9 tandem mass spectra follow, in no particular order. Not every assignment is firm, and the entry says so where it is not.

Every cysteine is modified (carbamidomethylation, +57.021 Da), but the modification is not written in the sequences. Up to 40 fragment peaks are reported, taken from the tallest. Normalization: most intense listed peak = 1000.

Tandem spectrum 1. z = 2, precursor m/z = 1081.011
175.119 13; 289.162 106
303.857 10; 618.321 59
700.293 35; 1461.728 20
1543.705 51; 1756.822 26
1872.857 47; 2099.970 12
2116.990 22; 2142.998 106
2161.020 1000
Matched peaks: {"175.119": "y1", "289.162": "y2", "618.321": "y5", "700.293": "b6", "1461.728": "y13", "1543.705": "b14", "1756.822": "y16", "1872.857": "b17", "2161.020": "prec"}
Candidate sequences:
1) FKETGDNTGIFVPDITDNR, carrying a sodium ion in place of a proton (+21.982 Da) at an undetermined site	0.40

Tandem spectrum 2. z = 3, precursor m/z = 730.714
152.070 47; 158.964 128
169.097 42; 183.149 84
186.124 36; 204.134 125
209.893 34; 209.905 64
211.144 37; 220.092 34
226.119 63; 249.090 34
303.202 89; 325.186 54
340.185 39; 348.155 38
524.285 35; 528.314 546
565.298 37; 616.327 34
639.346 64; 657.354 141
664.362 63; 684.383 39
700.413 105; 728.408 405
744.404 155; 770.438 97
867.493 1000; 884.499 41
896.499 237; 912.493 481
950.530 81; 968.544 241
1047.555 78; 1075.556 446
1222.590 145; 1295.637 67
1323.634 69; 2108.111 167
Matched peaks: {"183.149": "internal PI-CO", "186.124": "y2-H2O", "204.134": "y2", "211.144": "internal PI", "226.119": "internal PQ", "249.090": "internal M(+15.99)T", "303.202": "y3", "325.186": "internal PQV", "340.185": "internal PIE", "348.155": "internal P(+15.99)AY", "528.314": "y5", "565.298": "internal PIEPQ", "639.346": "y6-H2O", "657.354": "y6", "664.362": "internal PIEPQV", "700.413": "a6", "728.408": "b6", "770.438": "y7", "867.493": "y8", "884.499": "a8", "912.493": "b8", "950.530": "y9-H2O", "968.544": "y9", "1047.555": "a9", "1075.556": "b9", "1222.590": "b10", "1295.637": "a11", "1323.634": "b11"}
Candidate sequences:
1) YPRPTLP(+15.99)AYM(+15.99)TPIEPQVGK	0.35
2) YP(+15.99)RPTLPAYM(+15.99)TPIEPQVGK	0.15
3) YPRP(+15.99)TLPAYM(+15.99)TPIEPQVGK	0.15

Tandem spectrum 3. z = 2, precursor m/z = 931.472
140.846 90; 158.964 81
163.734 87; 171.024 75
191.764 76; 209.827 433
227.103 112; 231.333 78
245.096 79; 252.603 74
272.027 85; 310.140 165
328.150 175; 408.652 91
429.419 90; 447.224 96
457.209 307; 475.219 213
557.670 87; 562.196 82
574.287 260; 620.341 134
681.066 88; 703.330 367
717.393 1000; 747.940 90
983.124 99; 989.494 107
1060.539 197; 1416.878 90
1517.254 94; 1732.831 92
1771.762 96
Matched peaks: {"227.103": "b2", "310.140": "b3-H2O", "328.150": "b3", "447.224": "a4", "457.209": "b4-H2O", "475.219": "b4", "574.287": "b5", "620.341": "y5", "703.330": "b6", "717.393": "y6", "1060.539": "y10"}
Candidate sequences:
1) (+26.02)-AETFVEVASGQPPTQFK	0.90
Share of listed intensity explained: 57%
Backbone bonds with an ion: 8 of 16
Species: Nitrososphaera viennensis
Residues whose order the peaks leave open: A1-E2, A8-Q11, P13-K17

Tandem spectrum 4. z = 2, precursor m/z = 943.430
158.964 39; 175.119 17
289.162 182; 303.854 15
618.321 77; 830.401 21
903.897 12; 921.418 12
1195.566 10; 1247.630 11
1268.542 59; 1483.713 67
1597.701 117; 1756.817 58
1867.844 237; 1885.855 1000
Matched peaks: {"175.119": "y1", "289.162": "y2", "618.321": "y5", "1268.542": "b12", "1483.713": "y13", "1597.701": "b15", "1756.817": "y16", "1885.855": "prec"}
Candidate sequences:
1) ETGDNTGIFVPDITDNR + a sodium ion in place of a proton (+21.982 Da) (site open)	0.40

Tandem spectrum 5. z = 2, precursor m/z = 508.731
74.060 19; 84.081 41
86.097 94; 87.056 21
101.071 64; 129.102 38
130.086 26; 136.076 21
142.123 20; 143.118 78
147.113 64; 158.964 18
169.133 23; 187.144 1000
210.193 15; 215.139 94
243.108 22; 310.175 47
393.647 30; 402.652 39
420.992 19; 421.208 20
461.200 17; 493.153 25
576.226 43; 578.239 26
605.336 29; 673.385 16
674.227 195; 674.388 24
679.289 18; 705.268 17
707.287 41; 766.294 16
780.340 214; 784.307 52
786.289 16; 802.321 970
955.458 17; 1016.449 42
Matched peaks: {"74.060": "a1", "84.081": "imm K-NH3", "86.097": "imm L/I", "129.102": "y1-H2O", "130.086": "y1-NH3", "136.076": "imm Y", "147.113": "y1", "187.144": "a2", "215.139": "b2", "310.175": "y2", "461.200": "y3", "493.153": "internal PEDE(+21.98)", "576.226": "y4", "679.289": "a6", "705.268": "y5", "707.287": "b6", "784.307": "y6-H2O", "802.321": "y6", "1016.449": "prec"}
Candidate sequences:
1) TIPEDEYK and a sodium ion in place of a proton (+21.982 Da), position not fixed by the fragments	0.90
Species: Nitrososphaera viennensis

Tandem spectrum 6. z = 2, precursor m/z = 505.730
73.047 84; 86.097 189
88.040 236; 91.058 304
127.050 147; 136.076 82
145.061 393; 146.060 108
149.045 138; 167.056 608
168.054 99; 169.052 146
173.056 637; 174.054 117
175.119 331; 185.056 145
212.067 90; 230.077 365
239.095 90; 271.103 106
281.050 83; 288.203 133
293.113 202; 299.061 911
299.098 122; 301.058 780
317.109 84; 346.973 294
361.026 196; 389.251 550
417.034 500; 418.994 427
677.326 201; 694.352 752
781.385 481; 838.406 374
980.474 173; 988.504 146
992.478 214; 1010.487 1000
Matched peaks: {"86.097": "imm L/I", "88.040": "a1", "145.061": "a2", "173.056": "b2", "175.119": "y1", "212.067": "b3-H2O", "230.077": "b3", "288.203": "y2", "299.098": "b4-H2O", "317.109": "b4", "389.251": "y3", "677.326": "y5-NH3", "694.352": "y5", "781.385": "y6", "838.406": "y7"}
Candidate sequences:
1) DGGSW(+3.99)DTLR	0.90
Share of listed intensity explained: 41%
Backbone bonds with an ion: 6 of 8
Species: Nitrososphaera viennensis
Residues whose order the peaks leave open: D1-G2, W5-D6

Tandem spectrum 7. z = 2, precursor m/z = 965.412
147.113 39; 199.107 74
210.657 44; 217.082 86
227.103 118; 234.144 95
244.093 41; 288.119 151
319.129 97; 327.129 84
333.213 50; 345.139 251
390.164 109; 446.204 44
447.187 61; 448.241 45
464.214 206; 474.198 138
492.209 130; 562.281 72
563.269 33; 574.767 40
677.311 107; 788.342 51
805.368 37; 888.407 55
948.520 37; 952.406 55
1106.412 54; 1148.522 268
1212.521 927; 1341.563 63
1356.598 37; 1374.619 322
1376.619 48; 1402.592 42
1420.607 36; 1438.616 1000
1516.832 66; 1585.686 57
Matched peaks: {"147.113": "y1", "199.107": "internal PE-CO", "217.082": "b2", "227.103": "internal PE", "234.144": "y2", "244.093": "internal DAG", "288.119": "b3", "327.129": "b4-H2O", "333.213": "y3", "345.139": "b4", "390.164": "internal EPY", "448.241": "y4", "464.214": "a5", "474.198": "b5-H2O", "492.209": "b5", "563.269": "y5", "677.311": "y6", "788.342": "y7-NH3", "805.368": "y7", "888.407": "y8-CH4SO", "952.406": "y8", "1148.522": "y10-CH4SO", "1212.521": "y10", "1341.563": "y11", "1374.619": "y12-CH4SO", "1420.607": "y12-H2O", "1438.616": "y12", "1585.686": "y13"}
Candidate sequences:
1) TDAGFPEPYM(+15.99)QNN(+0.98)DVSK	0.65
2) TDAGFPEPYM(+15.99)QN(+0.98)NDVSK	0.35
Species: Nitrososphaera viennensis

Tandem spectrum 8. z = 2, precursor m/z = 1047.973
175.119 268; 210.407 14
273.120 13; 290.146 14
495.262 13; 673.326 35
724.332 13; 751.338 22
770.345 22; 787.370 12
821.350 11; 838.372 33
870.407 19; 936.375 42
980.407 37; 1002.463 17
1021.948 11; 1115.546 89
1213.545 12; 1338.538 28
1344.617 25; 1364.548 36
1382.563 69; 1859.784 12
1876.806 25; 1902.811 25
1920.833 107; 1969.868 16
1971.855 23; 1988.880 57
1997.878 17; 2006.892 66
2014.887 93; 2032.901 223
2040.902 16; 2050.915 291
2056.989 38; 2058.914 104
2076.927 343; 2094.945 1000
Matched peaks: {"175.119": "y1", "273.120": "y2-NH3", "290.146": "y2", "673.326": "y6", "751.338": "b7", "770.345": "y7-NH3", "787.370": "y7", "870.407": "y8-H2O", "980.407": "b9", "1002.463": "y9", "1115.546": "y10", "1213.545": "y11-NH3", "1344.617": "y12", "1902.811": "b18-H2O", "1920.833": "b18", "2094.945": "prec"}
Candidate sequences:
1) VAITVNDNDLNTNPQGTDR with a calcium ion in place of two protons (+37.947 Da); the site is not settled	0.40

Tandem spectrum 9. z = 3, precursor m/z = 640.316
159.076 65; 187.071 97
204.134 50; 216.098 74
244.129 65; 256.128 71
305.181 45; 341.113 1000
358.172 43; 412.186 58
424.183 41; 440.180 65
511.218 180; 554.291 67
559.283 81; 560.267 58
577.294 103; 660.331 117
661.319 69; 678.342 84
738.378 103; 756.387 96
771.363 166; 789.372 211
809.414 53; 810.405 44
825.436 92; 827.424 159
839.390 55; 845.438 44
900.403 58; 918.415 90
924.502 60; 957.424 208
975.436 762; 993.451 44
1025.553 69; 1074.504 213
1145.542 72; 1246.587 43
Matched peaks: {"159.076": "internal TG", "187.071": "internal GE", "204.134": "y2", "216.098": "internal NT", "244.129": "b3", "305.181": "y3", "358.172": "b4", "554.291": "b6-H2O", "559.283": "y6-H2O", "560.267": "y6-NH3", "577.294": "y6", "660.331": "y7-H2O", "661.319": "y7-NH3", "678.342": "y7", "756.387": "b8-H2O", "771.363": "y8-H2O", "789.372": "y8", "827.424": "b9-H2O", "845.438": "b9", "900.403": "y9-H2O", "918.415": "y9", "957.424": "y10-H2O", "975.436": "y10", "1074.504": "y11", "1145.542": "y12", "1246.587": "y13"}
Candidate sequences:
1) SGVNTLTTAVGEE(-18.01)TGTNTGK	0.70
2) SGVNTLTTAVGEET(-18.01)GTNTGK	0.15
Species: Nitrososphaera viennensis

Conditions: Origin (species): Nitrososphaera viennensis EN76. The study characterises the membrane protein complexes of the ammonia-oxidizing archaeon Nitrososphaera viennensis to determine the subunit composition of the ammonia monooxygenase (AMO) complex. Membrane proteins from bioreactor-grown cells were separated by blue native PAGE, and gel bands were analysed by proteomics. The main AMO band was further resolved by SDS-Tricine-PAGE, and an AmoC band was digested with trypsin, chymotrypsin or GluC to distinguish AmoC homologs. Protease used: trypsin. Instrument | Q Exactive HF. Fragments with a clear isotope pattern were recalculated as singly charged ions.